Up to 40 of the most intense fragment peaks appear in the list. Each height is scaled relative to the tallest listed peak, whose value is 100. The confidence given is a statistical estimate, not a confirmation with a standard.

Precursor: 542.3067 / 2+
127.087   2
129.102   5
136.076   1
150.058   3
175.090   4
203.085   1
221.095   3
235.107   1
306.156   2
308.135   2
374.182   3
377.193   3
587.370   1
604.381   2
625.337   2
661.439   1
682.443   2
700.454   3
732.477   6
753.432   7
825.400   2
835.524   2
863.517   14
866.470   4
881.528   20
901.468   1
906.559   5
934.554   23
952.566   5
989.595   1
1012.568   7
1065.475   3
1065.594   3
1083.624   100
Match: AMKKKIYAM - 99%
PTMs: none
Monoisotopic mass: 1082.5980 Da
Cleavages seen: 8 of 8
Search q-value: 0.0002
From protein: Gigaxonin (GAN, Q9H2C0)
Residues: 418-426
Measured neutral mass: 1082.599 Da
Stretches of unproven order: none
Peak assignments: immonium Y at 136.076 | y1 at 150.058 | a2 at 175.090 | b2 at 203.085 | y2 at 221.095 | b5 at 587.370 | y5 at 625.337 | b6-H2O at 682.443 | b6 at 700.454 | y6 at 753.432 | a7 at 835.524 | b7 at 863.517 | y7 at 881.528 | a8 at 906.559 | b8 at 934.554 | y8 at 1012.568

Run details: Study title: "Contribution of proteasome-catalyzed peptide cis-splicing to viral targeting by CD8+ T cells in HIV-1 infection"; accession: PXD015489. The sample was prepared from Homo sapiens. Experimental condition: strain: C8166; material: T cell line cells; treatment: uninfected; extract: HLA class I-bound peptides (W6/32 immunoprecipitation). No protease was added before measurement. Source instrument: Orbitrap Fusion Lumos.